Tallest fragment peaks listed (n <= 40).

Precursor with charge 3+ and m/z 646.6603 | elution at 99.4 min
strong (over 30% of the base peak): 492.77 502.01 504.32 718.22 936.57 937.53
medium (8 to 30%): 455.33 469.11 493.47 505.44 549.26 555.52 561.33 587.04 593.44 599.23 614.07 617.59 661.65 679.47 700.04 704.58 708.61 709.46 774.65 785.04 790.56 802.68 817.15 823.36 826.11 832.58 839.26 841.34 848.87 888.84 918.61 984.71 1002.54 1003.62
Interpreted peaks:
504.32	y4
704.58	y6 +SI
1002.54	y9 +PSN
502.01	y9^2
841.34	y15^2
823.36	b7
936.57	b8 +L
469.11	b8^2
661.65	b12^2
718.22	b13^2 +I
774.65	b14^2 +L
839.26	b15^2 +E
505.44	y4 M+1
937.53	b8 M+1
1003.62	y9 M+1
Sequences that fit: {"[Acetyl]-TNPTEHTLPSNSILESR": "99%"}
Mods: acetylation on the N-terminus | Theoretical neutral mass: 1936.9490 Da | Mass error: +5.2 ppm | Explained intensity: 56% | Backbone bonds with an ion: 8 of 16 | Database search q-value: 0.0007 | Protein: Plasma membrane calcium-transporting ATPase 4 (ATP2B4, D3K0R6) | Location: 2-18

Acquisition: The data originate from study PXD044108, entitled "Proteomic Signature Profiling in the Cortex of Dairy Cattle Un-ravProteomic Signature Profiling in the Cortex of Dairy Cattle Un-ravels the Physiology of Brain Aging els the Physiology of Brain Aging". Sample from Bos taurus. Experimental condition: material: brain cortex; health: healthy; treatment: aged (16-24 years). The peptides come from proteins digested with trypsin. Setup: LTQ Orbitrap, CID. Fragment tolerance: 0.5 m/z.